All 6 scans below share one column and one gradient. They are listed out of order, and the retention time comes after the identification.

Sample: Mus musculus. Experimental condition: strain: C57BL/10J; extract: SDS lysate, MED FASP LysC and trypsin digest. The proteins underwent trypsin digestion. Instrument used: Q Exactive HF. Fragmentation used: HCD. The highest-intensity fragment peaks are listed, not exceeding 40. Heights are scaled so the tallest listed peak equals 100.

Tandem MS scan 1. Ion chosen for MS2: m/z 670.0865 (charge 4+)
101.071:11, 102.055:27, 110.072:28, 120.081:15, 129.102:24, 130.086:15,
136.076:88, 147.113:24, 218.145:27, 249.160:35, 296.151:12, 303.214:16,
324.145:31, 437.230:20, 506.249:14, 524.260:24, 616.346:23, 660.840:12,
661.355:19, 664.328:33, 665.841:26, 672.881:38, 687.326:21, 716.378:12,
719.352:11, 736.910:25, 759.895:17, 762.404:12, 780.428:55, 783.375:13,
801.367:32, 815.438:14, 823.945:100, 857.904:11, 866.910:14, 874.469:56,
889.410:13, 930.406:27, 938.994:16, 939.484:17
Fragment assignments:
| m/z | ion |
|---|---|
| 147.113 | y(1) |
| 303.214 | y(2) |
| 762.404 | y(7) |
| 616.346 | y(11) 2+ |
| 672.881 | y(12) 2+ |
| 736.910 | y(13) 2+ |
| 780.428 | y(14) 2+ |
| 823.945 | y(15) 2+ |
| 874.469 | y(16) 2+ |
| 938.994 | y(17) 2+ |
| 324.145 | b(2) |
| 437.230 | b(3) |
| 524.260 | b(4) |
| 687.326 | b(5) |
| 801.367 | b(6) |
| 930.406 | b(7) |
| 129.102 | y(1)-H2O |
| 130.086 | y(1)-NH3 |
| 815.438 | y(15)-NH3 2+ |
| 506.249 | b(4)-H2O |
| 296.151 | a(2) |
| 665.841 | precursor-NH3 4+ |
| 101.071 | imm(Q) |
| 102.055 | imm(E) |
| 110.072 | imm(H) |
| 136.076 | imm(Y) |
Rank 1: HWISYNETSSQLLRAESGLSDRK (99%)
Retention time: 68.6 min

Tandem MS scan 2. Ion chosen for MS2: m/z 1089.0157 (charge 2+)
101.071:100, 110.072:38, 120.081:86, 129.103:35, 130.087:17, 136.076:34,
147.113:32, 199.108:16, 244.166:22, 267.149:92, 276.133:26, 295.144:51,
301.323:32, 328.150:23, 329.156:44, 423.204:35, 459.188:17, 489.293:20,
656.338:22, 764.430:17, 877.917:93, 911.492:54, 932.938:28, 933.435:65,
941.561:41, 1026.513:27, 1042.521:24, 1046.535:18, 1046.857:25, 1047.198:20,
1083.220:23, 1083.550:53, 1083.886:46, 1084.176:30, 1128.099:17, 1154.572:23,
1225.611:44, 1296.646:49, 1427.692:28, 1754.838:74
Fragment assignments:
| m/z | ion |
|---|---|
| 147.113 | y(1) |
| 489.293 | y(3) |
| 764.430 | y(5) |
| 911.492 | y(6) |
| 1026.513 | y(7) |
| 1154.572 | y(8) |
| 1225.611 | y(9) |
| 1296.646 | y(10) |
| 1427.692 | y(11) |
| 1754.838 | y(14) |
| 877.917 | y(14) 2+ |
| 295.144 | b(2) |
| 423.204 | b(3) |
| 129.103 | y(1)-H2O |
| 130.087 | y(1)-NH3 |
| 932.938 | y(15)-H2O 2+ |
| 933.435 | y(15)-NH3 2+ |
| 267.149 | a(2) |
| 199.108 | int(PT) |
| 276.133 | int(FQ) |
| 328.150 | int(PTE) |
| 459.188 | int(PTEM) |
| 101.071 | imm(Q) |
| 120.081 | imm(F) |
Rank 1: FFQPTEMAAQDFFQRWK (99%)
Retention time: 104.3 min

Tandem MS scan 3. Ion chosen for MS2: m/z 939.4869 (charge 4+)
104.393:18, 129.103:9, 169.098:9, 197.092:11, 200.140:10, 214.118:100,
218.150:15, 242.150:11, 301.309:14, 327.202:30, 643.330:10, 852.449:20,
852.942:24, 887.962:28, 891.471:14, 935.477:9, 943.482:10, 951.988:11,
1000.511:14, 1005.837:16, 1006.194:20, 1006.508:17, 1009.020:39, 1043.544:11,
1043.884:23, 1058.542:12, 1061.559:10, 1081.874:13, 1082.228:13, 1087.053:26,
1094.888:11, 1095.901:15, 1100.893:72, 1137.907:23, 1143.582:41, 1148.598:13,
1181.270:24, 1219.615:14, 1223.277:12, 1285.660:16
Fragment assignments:
| m/z | ion |
|---|---|
| 218.150 | y(2) |
| 891.471 | y(8) |
| 1061.559 | y(10) |
| 1148.598 | y(11) |
| 1285.660 | y(12) |
| 643.330 | y(12) 2+ |
| 852.449 | y(16) 2+ |
| 887.962 | y(17) 2+ |
| 951.988 | y(18) 2+ |
| 1009.020 | y(19) 2+ |
| 1058.542 | y(20) 2+ |
| 1087.053 | y(21) 2+ |
| 1143.582 | y(22) 2+ |
| 1005.837 | y(29) 3+ |
| 1043.544 | y(30) 3+ |
| 1081.874 | y(31) 3+ |
| 1100.893 | y(32) 3+ |
| 1181.270 | y(34) 3+ |
| 214.118 | b(2) |
| 327.202 | b(3) |
| 129.103 | y(1)-H2O |
| 200.140 | y(2)-H2O |
| 943.482 | y(18)-NH3 2+ |
| 1000.511 | y(19)-NH3 2+ |
| 197.092 | b(2)-NH3 |
| 242.150 | int(LQ) |
| 1043.884 | y(30) 3+ isotope |
Rank 1: VNLQGDIVDRGSTNLGVNQAGFTLHSAVYAARPDAK (99%)
Retention time: 81.6 min

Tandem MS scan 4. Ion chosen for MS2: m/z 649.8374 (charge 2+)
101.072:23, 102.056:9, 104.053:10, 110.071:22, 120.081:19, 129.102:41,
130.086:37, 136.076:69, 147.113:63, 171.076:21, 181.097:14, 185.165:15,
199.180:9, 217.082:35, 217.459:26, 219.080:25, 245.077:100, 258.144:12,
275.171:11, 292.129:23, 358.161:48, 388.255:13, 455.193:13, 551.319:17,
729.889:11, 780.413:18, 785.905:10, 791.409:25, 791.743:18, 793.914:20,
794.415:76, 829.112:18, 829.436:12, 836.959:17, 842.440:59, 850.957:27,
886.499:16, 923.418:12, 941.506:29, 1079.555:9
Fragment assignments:
| m/z | ion |
|---|---|
| 147.113 | y(1) |
| 275.171 | y(2) |
| 388.255 | y(3) |
| 551.319 | y(4) |
| 842.440 | y(6) |
| 941.506 | y(7) |
| 245.077 | b(2) |
| 358.161 | b(3) |
| 129.102 | y(1)-H2O |
| 130.086 | y(1)-NH3 |
| 258.144 | y(2)-NH3 |
| 217.082 | a(2) |
| 292.129 | int(YQ) |
| 455.193 | int(YQY) |
| 101.072 | imm(Q) |
| 102.056 | imm(E) |
| 136.076 | imm(Y) |
Rank 1: DELVYQYLQK (99%)
Retention time: 75.5 min

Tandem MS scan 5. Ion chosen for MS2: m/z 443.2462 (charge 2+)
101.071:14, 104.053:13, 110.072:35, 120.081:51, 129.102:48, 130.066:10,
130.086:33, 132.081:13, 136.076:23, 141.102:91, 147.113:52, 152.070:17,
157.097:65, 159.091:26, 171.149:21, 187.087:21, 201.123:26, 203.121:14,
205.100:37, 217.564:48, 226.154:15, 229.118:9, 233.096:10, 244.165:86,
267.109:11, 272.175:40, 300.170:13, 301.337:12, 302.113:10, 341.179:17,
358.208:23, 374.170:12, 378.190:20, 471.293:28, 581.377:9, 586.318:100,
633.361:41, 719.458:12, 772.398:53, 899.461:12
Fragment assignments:
| m/z | ion |
|---|---|
| 147.113 | y(1) |
| 244.165 | y(2) |
| 358.208 | y(3) |
| 471.293 | y(4) |
| 586.318 | y(5) |
| 772.398 | y(6) |
| 300.170 | b(2) |
| 129.102 | y(1)-H2O |
| 130.086 | y(1)-NH3 |
| 226.154 | y(2)-H2O |
| 341.179 | y(3)-NH3 |
| 378.190 | y(6)-NH3 2+ |
| 272.175 | a(2) |
| 201.123 | int(DI-CO) |
| 229.118 | int(DI) |
| 302.113 | int(WD) |
| 159.091 | imm(W) |
Rank 1: LWDINPK (99%)
Retention time: 60.9 min

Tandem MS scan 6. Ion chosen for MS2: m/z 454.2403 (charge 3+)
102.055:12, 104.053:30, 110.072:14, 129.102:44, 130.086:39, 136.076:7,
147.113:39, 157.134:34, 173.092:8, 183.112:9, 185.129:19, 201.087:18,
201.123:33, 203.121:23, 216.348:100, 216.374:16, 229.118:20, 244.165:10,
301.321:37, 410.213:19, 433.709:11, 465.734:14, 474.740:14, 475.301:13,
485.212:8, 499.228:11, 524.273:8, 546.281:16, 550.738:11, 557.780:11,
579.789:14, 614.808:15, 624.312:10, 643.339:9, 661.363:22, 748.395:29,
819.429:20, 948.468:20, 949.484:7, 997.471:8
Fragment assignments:
| m/z | ion |
|---|---|
| 147.113 | y(1) |
| 475.301 | y(4) |
| 661.363 | y(6) |
| 748.395 | y(7) |
| 819.429 | y(8) |
| 410.213 | y(8) 2+ |
| 948.468 | y(9) |
| 474.740 | y(9) 2+ |
| 524.273 | y(10) 2+ |
| 624.312 | y(12) 2+ |
| 185.129 | b(2) |
| 129.102 | y(1)-H2O |
| 130.086 | y(1)-NH3 |
| 201.123 | y(2)-NH3 |
| 465.734 | y(9)-H2O 2+ |
| 579.789 | y(11)-H2O 2+ |
| 157.134 | a(2) |
| 173.092 | int(AE-CO) |
| 201.087 | int(AE) |
| 229.118 | int(EV) |
| 102.055 | imm(E) |
Rank 1: LAEVEASGETRAK (99%)
Retention time: 22.3 min